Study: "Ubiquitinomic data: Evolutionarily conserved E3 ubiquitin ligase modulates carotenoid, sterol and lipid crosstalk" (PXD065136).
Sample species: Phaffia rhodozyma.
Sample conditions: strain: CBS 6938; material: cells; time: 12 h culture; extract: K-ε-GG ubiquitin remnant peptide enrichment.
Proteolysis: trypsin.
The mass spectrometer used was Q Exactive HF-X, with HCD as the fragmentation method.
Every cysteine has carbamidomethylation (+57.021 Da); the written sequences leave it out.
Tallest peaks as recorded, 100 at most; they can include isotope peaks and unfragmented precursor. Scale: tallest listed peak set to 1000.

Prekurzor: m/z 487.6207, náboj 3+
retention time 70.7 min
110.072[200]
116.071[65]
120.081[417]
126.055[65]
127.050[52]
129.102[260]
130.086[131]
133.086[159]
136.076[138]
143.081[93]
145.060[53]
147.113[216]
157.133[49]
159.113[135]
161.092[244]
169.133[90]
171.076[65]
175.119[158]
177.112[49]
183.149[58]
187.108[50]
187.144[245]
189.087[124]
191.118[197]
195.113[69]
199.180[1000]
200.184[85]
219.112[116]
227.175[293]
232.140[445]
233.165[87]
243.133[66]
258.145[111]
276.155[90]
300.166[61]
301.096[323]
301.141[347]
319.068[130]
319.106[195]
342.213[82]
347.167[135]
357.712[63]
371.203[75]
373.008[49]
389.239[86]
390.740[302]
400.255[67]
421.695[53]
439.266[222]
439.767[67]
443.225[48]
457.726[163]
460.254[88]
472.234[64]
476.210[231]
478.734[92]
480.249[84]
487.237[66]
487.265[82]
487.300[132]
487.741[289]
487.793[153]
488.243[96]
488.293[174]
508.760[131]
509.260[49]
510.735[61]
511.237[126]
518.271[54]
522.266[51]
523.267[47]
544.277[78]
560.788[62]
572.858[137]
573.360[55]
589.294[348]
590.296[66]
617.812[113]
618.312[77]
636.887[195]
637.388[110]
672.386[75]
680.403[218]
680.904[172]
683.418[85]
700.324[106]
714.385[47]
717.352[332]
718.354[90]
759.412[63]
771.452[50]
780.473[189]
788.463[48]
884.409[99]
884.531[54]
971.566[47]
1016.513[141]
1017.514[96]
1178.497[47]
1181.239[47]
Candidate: TSQLRPIYILEK, probability 90%
Formula: C67H113N17O19 | Monoisotopic mass: 1459.8399 Da | Intensity explained: 17% | Bond coverage: 6 of 11 | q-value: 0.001 | Organism: Phaffia rhodozyma | Observed mass: 1459.840 Da | Order not shown by the fragments: L4-I9
Annotation: 129.102 = y1-H2O | 161.092 = a2 | 680.403 = y11 2+ | 147.113 = y1 | 636.887 = y10 2+ | 680.904 = y11 2+ iso1 | 136.076 = Imm-Y | 572.858 = y9 2+ | 130.086 = y1-NH3 | 189.087 = b2 | 258.145 = y2-H2O | 637.388 = y10 2+ iso1 | 276.155 = y2 | 389.239 = y3 | 171.076 = b2-H2O | 573.360 = y9 2+ iso1